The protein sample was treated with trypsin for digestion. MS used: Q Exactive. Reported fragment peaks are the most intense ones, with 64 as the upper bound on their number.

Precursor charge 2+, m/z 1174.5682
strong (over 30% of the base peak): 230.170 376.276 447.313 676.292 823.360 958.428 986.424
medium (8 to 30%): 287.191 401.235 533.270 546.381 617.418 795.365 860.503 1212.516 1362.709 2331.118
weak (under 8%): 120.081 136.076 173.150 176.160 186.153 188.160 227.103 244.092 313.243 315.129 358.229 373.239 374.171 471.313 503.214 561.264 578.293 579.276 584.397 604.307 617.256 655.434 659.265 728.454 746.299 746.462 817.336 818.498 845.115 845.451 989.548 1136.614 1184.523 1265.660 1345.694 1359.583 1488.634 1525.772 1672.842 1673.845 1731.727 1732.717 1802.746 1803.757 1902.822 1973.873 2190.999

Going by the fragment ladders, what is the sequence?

With m/z 1174.5682 and charge 2+, the precursor has a neutral mass of 2347.122 Da.

The y ladder begins at 19.018 (water plus a proton) and is read from the C-terminus:
y1 376.276: +357.258 = K(+229.16)
y2 447.313: +71.037 = A
y3 546.381: +99.068 = V
y4 617.418: +71.037 = A
y5 746.462: +129.044 = E
y6 860.503: +114.041 = N
y7 989.548: +129.045 = E
y8 1136.614: +147.066 = F
y9 1265.660: +129.046 = E
y10 1362.709: +97.049 = P
y11 1525.772: +163.063 = Y
y12 1672.842: +147.070 = F
From: last y ion; to: whole peptide (MH+); difference: 675.29 = a gap of unknown composition

Beginning at a proton (1.007), read the b ions from the N-terminus:
b1 287.191: +286.184 = G with the terminal +229.16
b2 401.235: +114.044 = N
b3 561.264: +160.029 = C(+57.02)
b4 676.292: +115.028 = D
b5 823.360: +147.068 = F
b6 986.424: +163.064 = Y
b8 1212.516: +226.092 = perhaps E + P (order unknown)
b9 1359.583: +147.067 = F
b10 1488.634: +129.051 = E
b12 1731.727: +243.093 = perhaps D + Q, or E + N, or G + W (order unknown)
b13 1802.746: +71.019 = A
The whole peptide (MH+ - H2O) lies 527.37 above the last b ion, matching a gap of unknown composition

The spectrum matches [TMT6plex]-GNC[Carbamidomethyl]DFYPEFENEAVAK[TMT6plex], whose calculated mass is 2347.120 Da.

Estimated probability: 0.99
Fragment ions: 676.292: b4, 230.170: cleaved tag, 986.424: b6, 823.360: b5, 447.313: y2, 376.276: y1, 958.428: a6, 1362.709: y10, 617.418: y4, 546.381: y3, 795.365: a5, 860.503: y6, 401.235: b2, 1212.516: b8, 287.191: b1, 533.270: a3, 1136.614: y8, 227.103: int(PE), 746.462: y5, 561.264: b3, 989.548: y7, 746.299: int(PEFENE), 503.214: int(PEFE), 374.171: int(PEF), 120.081: imm F, 1488.634: b10, 373.239: a2, 617.256: int(PEFEN), 1345.694: y10-NH3, 1525.772: y11, 1359.583: b9, 659.265: b4-NH3, 1672.842: y12, 1184.523: a8, 244.092: int(EN), 1731.727: b12, 1802.746: b13, 136.076: imm Y, 1265.660: y9, 728.454: y5-H2O, 315.129: int(NEA)